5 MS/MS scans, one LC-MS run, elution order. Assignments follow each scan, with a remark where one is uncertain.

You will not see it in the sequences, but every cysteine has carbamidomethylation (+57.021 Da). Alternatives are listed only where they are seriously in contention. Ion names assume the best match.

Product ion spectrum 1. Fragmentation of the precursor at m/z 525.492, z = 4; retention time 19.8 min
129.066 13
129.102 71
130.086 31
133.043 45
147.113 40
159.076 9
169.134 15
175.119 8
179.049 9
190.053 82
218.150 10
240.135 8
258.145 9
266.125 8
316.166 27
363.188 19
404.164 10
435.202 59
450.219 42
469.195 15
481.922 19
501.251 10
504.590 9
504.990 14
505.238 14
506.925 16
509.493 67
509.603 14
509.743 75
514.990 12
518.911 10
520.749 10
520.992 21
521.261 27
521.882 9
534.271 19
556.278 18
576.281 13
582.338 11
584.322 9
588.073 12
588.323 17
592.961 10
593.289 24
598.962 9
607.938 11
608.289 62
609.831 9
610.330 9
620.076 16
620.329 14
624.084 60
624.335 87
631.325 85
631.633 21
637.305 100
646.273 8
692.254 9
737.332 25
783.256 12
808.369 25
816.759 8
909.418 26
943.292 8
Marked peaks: 637.305 = y17^3; 190.053 = b1; 509.743 = precursor-CH4SO^4 13C; 129.102 = y1-H2O; 509.493 = precursor-CH4SO^4; 608.289 = y6; 450.219 = y4; 147.113 = y1; 130.086 = y1-NH3; 521.261 = y5; 909.418 = y9; 808.369 = y8; 737.332 = y7; 520.992 = precursor-H2O^4; 363.188 = y3; 556.278 = y15^3; 576.281 = y11^2; 598.962 = y16^3; 258.145 = y2-H2O
Best match: (ac)-M(ox)DQHQHLNKTAESASSEK
Estimated probability: 99%

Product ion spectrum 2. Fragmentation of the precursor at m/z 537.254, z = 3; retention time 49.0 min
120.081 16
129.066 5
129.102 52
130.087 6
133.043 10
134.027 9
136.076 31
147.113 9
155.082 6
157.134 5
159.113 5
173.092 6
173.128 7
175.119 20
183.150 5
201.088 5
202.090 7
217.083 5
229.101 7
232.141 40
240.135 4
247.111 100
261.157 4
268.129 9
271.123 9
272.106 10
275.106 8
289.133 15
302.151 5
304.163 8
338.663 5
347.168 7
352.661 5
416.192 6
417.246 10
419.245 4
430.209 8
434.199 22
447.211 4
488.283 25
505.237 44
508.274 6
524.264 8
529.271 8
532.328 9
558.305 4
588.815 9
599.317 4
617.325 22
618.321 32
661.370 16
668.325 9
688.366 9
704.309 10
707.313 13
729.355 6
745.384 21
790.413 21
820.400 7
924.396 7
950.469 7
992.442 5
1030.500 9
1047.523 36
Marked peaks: 505.237 = y5; 232.141 = y2; 1047.523 = y10; 618.321 = y6; 434.199 = y4; 175.119 = y1; 120.081 = immonium F; 133.043 = a1; 668.325 = y12^2; 1030.500 = y10-NH3; 430.209 = int PGFQ; 524.264 = y10^2; 347.168 = y3; 950.469 = y9; 416.192 = y4-H2O; 729.355 = y7-NH3; 302.151 = int PGF
Best match: CICKPGFQLASDGR as its M+1 isotope
Estimated probability: 80%
Could also be: CICKPGFQ(deam)LASDGR 10%
The 1 Da shift has two readings: isotope or deamidation.

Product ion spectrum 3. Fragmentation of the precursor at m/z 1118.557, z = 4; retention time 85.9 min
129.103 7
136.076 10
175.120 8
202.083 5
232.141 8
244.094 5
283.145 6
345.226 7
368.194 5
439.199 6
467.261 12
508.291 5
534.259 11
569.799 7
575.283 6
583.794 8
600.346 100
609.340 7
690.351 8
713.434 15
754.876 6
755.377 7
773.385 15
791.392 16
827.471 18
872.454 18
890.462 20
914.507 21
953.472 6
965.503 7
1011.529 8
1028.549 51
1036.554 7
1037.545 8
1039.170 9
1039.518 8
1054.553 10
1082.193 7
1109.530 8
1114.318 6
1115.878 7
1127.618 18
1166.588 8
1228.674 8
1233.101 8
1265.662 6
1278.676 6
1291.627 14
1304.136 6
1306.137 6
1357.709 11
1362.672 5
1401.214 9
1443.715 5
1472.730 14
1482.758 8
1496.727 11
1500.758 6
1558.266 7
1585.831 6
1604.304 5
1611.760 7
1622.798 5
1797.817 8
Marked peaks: 600.346 = y5; 1028.549 = y9; 914.507 = y8; 1127.618 = y10; 827.471 = y7; 713.434 = y6; 1472.730 = y13; 467.261 = b4; 534.259 = b9^2; 1357.709 = y12; 136.076 = immonium Y; 583.794 = b10^2; 175.120 = y1; 1228.674 = y11; 1166.588 = b10; 690.351 = b12^2; 1233.101 = b21-NH3^2; 1011.529 = y9-NH3; 755.377 = b13^2 13C; 1265.662 = b11; 953.472 = b8; 1585.831 = y14; 1114.318 = precursor-NH3^4; 754.876 = b13^2; 575.283 = b10-NH3^2; 1443.715 = b24^2; 368.194 = b3; 508.291 = int LEKH; 1362.672 = b12-NH3; 244.094 = int NE; 202.083 = int NS
Best match: (pyro)-QKQVKDNENVVNEYSSELEKHQLYIDETVNSNIPTNLR
Estimated probability: 99%

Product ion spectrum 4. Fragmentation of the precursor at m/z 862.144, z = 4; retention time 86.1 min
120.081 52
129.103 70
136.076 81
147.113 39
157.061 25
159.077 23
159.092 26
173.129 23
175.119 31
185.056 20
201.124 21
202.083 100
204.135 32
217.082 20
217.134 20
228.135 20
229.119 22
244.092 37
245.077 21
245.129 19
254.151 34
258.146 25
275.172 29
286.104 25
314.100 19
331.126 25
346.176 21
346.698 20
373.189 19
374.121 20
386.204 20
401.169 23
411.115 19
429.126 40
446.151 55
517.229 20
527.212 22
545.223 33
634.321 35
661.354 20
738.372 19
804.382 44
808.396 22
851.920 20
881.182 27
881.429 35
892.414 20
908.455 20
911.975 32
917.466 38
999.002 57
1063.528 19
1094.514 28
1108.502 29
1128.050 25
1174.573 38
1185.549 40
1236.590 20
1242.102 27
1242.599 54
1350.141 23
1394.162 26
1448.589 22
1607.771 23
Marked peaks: 202.083 = b2; 136.076 = immonium Y; 129.103 = y1-H2O; 999.002 = y16^2; 446.151 = b4; 1242.599 = y20^2 13C; 804.382 = y13^2; 1185.549 = y19^2; 429.126 = b4-NH3; 147.113 = y1; 917.466 = y15^2; 244.092 = int NE; 545.223 = b5; 1108.502 = y9; 275.172 = y2; 1242.102 = y20^2; 331.126 = b3; 1128.050 = y18^2; 258.146 = y2-NH3; 1350.141 = y22^2; 1607.771 = y13; 1448.589 = b13; 527.212 = b5-H2O; 229.119 = int LD; 201.124 = int LD-CO; 245.077 = int ED; 908.455 = y15-H2O^2; 517.229 = a5; 374.121 = int DEE; 851.920 = y14-H2O^2; 661.354 = y5; 185.056 = b2-NH3; 1236.590 = y10; 217.082 = int SE; 386.204 = int EKQ; 314.100 = b3-NH3; 1063.528 = y17^2
Best match: SNEDVNSSELDEEYLIELEKNMSDEEKQK as its M+1 isotope
Estimated probability: 90%

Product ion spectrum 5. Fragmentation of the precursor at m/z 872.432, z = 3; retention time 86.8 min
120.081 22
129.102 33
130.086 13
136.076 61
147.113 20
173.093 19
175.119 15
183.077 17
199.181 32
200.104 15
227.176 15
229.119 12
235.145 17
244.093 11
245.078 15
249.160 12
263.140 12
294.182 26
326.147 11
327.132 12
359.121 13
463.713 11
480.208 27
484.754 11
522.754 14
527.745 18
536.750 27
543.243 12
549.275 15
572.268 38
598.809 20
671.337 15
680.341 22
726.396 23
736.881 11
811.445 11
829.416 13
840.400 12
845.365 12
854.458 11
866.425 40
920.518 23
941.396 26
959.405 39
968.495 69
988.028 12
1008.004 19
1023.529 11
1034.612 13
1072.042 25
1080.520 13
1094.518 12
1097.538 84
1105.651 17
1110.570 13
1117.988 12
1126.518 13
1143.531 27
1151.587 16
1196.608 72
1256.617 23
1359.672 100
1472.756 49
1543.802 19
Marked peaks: 1359.672 = y10; 1097.538 = y8; 1196.608 = y9; 968.495 = y7; 136.076 = immonium Y; 1472.756 = y11; 866.425 = precursor-H2O^3; 959.405 = b9; 572.268 = b11^2; 129.102 = y1-H2O; 536.750 = b10^2; 480.208 = b9^2; 1143.531 = b11; 941.396 = b9-H2O; 294.182 = y2; 1072.042 = y17^2; 1256.617 = b12; 726.396 = y5; 680.341 = y10^2; 120.081 = immonium F; 147.113 = y1; 598.809 = y9^2; 1543.802 = y12; 173.093 = a2; 1008.004 = y16^2; 527.745 = b10-H2O^2; 183.077 = b2-H2O; 235.145 = int YV-CO; 549.275 = y8^2; 245.078 = int DE; 671.337 = y10-H2O^2; 1080.520 = y8-NH3; 829.416 = y21^3; 130.086 = y1-NH3; 359.121 = int DEN; 845.365 = b8; 229.119 = int VE; 327.132 = b4-H2O; 263.140 = int YV; 244.093 = int EN; 736.881 = y11^2; 484.754 = y7^2; 854.458 = y6
Best match: EAGSQKDENLALYVENQFREFK
Estimated probability: 99%

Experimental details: The origin of the sample is Homo sapiens. Sample details: clinical group: histologically normal; time: fetal; material: liver; extract: basic reversed-phase peptide fractionation; method: basic reversed-phase fractionation, LTQ Orbitrap Elite; fraction: 12. Protease: trypsin. Note that fragmentation was by HCD.